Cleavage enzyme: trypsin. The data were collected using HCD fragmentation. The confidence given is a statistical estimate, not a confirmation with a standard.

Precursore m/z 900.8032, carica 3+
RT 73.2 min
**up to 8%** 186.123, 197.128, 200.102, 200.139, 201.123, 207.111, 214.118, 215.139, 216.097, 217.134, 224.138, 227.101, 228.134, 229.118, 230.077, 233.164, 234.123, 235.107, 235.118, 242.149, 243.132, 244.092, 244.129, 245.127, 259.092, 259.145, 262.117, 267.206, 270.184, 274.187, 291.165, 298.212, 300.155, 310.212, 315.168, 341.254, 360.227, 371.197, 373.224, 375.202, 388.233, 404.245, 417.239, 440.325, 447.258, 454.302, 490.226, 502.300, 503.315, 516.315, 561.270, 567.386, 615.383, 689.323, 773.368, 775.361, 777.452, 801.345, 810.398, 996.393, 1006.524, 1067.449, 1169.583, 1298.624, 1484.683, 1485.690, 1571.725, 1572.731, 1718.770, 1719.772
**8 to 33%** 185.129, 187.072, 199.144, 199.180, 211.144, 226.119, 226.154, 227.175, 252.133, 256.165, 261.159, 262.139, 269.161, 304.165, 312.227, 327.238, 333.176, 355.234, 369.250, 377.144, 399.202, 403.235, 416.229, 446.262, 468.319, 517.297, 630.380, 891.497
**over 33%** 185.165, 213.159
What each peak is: [(213.159, "b2"), (185.165, "a2"), (333.176, "y3"), (312.227, "b3"), (256.165, "internal-VVG"), (269.161, "internal-PK(+43.01)"), (517.297, "y5"), (262.139, "y2"), (446.262, "y4"), (369.250, "internal-LALA"), (199.144, "internal-VV"), (468.319, "b5"), (355.234, "internal-VVVG"), (416.229, "internal-FPK(+43.01)"), (630.380, "y6"), (185.129, "internal-LA"), (304.165, "internal-GVF"), (403.235, "internal-VGVF"), (891.497, "y8"), (261.159, "internal-FL"), (377.144, "internal-DNF"), (187.072, "internal-GE"), (1169.583, "y10"), (1006.524, "y9"), (567.386, "b6"), (375.202, "internal-NFL"), (298.212, "internal-VVV"), (1572.731, "y14 iso1"), (777.452, "y7"), (233.164, "internal-FL-CO"), (440.325, "a5"), (230.077, "internal-DN"), (300.155, "internal-LAD"), (245.127, "internal-FP"), (1571.725, "y14"), (1719.772, "y15 iso1"), (234.123, "internal-NF-CO"), (1485.690, "y13 iso1"), (235.107, "internal-FS"), (244.129, "y2-H2O"), (1298.624, "y11"), (1718.770, "y15"), (689.323, "internal-PK(+43.01)FSGE"), (217.134, "internal-FP-CO"), (315.168, "y3-H2O"), (207.111, "internal-FS-CO"), (259.092, "internal-EE"), (262.117, "internal-NF"), (490.226, "internal-DNFL"), (1484.683, "y13")]
First choice: IVVVGVFPK(+43.01)FSGEEYDNFLALADK (0.90)
Elemental formula: C127H190N28O37
Calculated monoisotopic mass: 2699.3847 Da
Precursor mass error: +1.1 ppm
Bonds covered: 17 of 23
Precursor neutral mass: 2699.388 Da